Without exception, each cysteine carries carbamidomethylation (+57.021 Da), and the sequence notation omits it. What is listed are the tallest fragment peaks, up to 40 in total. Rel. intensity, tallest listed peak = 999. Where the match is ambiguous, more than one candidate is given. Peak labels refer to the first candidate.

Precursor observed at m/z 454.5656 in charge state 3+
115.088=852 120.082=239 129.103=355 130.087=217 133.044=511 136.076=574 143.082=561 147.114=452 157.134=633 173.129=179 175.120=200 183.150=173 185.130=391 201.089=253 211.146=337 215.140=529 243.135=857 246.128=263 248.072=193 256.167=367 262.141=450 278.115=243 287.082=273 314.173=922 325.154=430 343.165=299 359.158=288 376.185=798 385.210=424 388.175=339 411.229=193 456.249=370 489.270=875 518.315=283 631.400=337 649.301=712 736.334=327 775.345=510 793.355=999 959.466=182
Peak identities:
147.114	y1 +K
262.141	y2 +N(+0.98)
376.185	y3 +N
489.270	y4 +L
649.301	y5 +C
325.154	y5^2+
736.334	y6 +S
793.355	y7 +G
143.082	b2 +AA
256.167	b3 +L
385.210	b4 +E
456.249	b5 +A
129.103	y1-H2O
130.087	y1-NH3
359.158	y3-NH3
775.345	y7-H2O
388.175	y7-H2O^2+
959.466	y9-H2O
115.088	a2
157.134	int(AL-CO)
185.130	int(AL)
201.089	int(EA)
215.140	int(LE-CO)
243.135	int(LE)
248.072	int(SC)
314.173	int(ALE)
343.165	int(LNN(+0.98))
133.044	imm C(cam)
Top hit: AALEALGSCLNN(+0.98)K
Confidence: 98%
Lower-ranked matches: n/a
Molecular formula: C56H96N16O21S; Monoisotopic mass: 1360.6657 Da

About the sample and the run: The sample originates from Homo sapiens. Proteolysis was carried out with trypsin. The spectra were recorded with HCD fragmentation.